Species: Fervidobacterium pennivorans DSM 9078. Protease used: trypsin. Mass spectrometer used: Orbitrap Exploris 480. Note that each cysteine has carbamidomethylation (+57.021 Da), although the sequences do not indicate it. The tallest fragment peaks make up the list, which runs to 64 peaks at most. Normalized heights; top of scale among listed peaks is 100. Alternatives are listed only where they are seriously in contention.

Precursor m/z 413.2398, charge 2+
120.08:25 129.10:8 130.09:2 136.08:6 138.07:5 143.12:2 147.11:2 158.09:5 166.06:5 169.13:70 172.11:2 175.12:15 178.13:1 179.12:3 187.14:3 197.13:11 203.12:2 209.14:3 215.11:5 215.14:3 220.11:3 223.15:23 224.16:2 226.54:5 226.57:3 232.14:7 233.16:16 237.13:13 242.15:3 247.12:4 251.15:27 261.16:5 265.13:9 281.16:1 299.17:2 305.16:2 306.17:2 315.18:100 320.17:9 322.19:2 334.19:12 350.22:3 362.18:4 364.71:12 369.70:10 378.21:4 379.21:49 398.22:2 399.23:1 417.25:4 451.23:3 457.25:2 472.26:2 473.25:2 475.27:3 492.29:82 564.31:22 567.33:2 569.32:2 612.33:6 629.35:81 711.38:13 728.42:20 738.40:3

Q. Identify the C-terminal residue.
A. The residue is arginine (R).

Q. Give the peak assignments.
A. F immonium at 120.08, y1-NH3 at 158.09, a2 at 169.13, y1 at 175.12, b2-H2O at 179.12, b2 at 197.13, int VH-CO at 209.14, y2-NH3 at 215.11, int HL-CO at 223.15, y2 at 232.14, int LF-CO at 233.16, int VH at 237.13, int HL at 251.15, int LF at 261.16, y5²⁺ at 315.18, b3 at 334.19, int VHL at 350.22, y3-NH3 at 362.18, y6²⁺ at 364.71, y3 at 379.21, int HLF at 398.22, y4-NH3 at 475.27, y4 at 492.29, y5-NH3 at 612.33, y5 at 629.35, y6 at 728.42

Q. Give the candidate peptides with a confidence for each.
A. {"PVHLFGR": 0.99}